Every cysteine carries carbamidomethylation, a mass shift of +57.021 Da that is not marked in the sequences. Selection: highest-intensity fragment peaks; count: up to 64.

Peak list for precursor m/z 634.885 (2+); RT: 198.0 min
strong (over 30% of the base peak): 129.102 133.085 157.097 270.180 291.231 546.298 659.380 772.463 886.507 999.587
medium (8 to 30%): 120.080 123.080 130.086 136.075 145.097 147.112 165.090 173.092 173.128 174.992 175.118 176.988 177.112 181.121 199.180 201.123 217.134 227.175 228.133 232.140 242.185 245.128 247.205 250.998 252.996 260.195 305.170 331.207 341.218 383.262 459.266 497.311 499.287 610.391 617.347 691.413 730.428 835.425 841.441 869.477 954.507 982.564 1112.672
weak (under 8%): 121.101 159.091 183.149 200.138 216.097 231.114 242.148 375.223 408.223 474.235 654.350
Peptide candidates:
- (carb)-LLLNLISQVGR (0.99)
Modifications: carbamylation on the N-terminus; Molecular formula: C56H101N17O16; From protein: Transformation/transcription domain-associated protein (TRRAP, Q9Y4A5); Residues: 3249-3259; Precursor neutral mass: 1267.755 Da; Order taken from the database: none
Fragment matches: 886.51 [y8+]; 270.18 [b2+]; 659.38 [y6+]; 546.30 [y5+]; 157.10 [b1+]; 129.10 [a1+]; 772.46 [y7+]; 999.59 [y9+]; 610.39 [b5+]; 228.13 [LN internal]; 341.22 [LLN internal]; 199.18 [LL-CO internal]; 232.14 [y2+]; 227.18 [LL internal]; 383.26 [b3+]; 175.12 [y1+]; 869.48 [y8-NH3+]; 497.31 [b4+]; 201.12 [IS internal]; 1112.67 [y10+]; 982.56 [y9-NH3+]; 173.13 [IS-CO internal]; 459.27 [y4+]; 331.21 [y3+]; 242.19 [a2+]; 200.14 [LN-CO internal]; 216.10 [SQ internal]

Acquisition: Taxon: Homo sapiens. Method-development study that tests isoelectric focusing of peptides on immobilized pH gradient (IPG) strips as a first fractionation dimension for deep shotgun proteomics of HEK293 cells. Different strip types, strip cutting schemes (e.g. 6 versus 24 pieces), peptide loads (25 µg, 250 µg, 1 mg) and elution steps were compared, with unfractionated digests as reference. Recorded for this sample: run type: fraction series; strain: HEK293; material: cells; dose: 1 mg peptide; fraction: 03. The digestion used trypsin. Spectra were acquired by HCD fragmentation.